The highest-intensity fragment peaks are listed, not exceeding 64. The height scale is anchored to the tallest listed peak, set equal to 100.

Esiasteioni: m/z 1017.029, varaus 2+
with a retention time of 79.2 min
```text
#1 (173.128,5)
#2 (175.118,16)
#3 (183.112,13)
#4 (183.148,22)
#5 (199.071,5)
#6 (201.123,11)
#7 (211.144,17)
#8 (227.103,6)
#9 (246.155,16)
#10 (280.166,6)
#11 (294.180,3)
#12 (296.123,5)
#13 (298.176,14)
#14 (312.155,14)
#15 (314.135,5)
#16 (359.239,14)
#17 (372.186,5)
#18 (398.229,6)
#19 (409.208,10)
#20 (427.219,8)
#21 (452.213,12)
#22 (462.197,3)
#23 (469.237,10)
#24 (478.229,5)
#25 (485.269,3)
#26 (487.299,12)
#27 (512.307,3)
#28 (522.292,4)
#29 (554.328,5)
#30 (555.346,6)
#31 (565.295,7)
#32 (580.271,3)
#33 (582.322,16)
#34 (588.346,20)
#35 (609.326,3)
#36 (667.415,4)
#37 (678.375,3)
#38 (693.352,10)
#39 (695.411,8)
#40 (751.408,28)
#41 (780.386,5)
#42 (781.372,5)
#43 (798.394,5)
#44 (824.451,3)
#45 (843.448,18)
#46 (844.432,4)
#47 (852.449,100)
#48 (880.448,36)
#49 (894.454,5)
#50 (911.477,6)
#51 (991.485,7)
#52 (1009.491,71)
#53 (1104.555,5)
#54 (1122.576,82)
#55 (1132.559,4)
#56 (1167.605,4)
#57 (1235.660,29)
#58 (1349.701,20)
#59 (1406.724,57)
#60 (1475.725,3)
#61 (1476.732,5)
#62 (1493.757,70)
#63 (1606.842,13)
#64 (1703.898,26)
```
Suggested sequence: LSEPLSGNLLEEYTQLAR
Chance of being right: 0.99
Modified residues: none
Theoretical neutral mass: 2032.0477 Da
Backbone bonds with an ion: 16 of 17
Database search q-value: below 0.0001
Protein match: Deaminated glutathione amidase (NIT1, Q32LH4)
Protein positions: 102-119
Measured neutral mass: 2032.043 Da
Order not fixed by the main ion series: L1-S2
Fragment annotation:
175.118 y1
246.155 y2
359.239 y3
487.299 y4
588.346 y5
751.408 y6
880.448 y7
1009.491 y8
1122.576 y9
1235.660 y10
1349.701 y11
1406.724 y12
1493.757 y13
1606.842 y14
1703.898 y15
852.449 y15^2
201.123 b2
427.219 b4
798.394 b8
911.477 b9
991.485 y8-H2O
1104.555 y9-H2O
1476.732 y13-NH3
843.448 y15-H2O^2
183.112 b2-H2O
312.155 b3-H2O
409.208 b4-H2O
522.292 b5-H2O
609.326 b6-H2O
780.386 b8-H2O
781.372 b8-NH3
894.454 b9-NH3
173.128 a2
183.148 internal PL-CO
211.144 internal PL
227.103 internal EP
280.166 internal PLS-H2O
296.123 internal SEP-H2O
298.176 internal PLS
314.135 internal SEP
372.186 internal LSGN
469.237 internal PLSGN
582.322 internal PLSGNL

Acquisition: This sample is of Bos taurus origin. The enzyme used for digestion was trypsin. The instrument used was Q Exactive HF.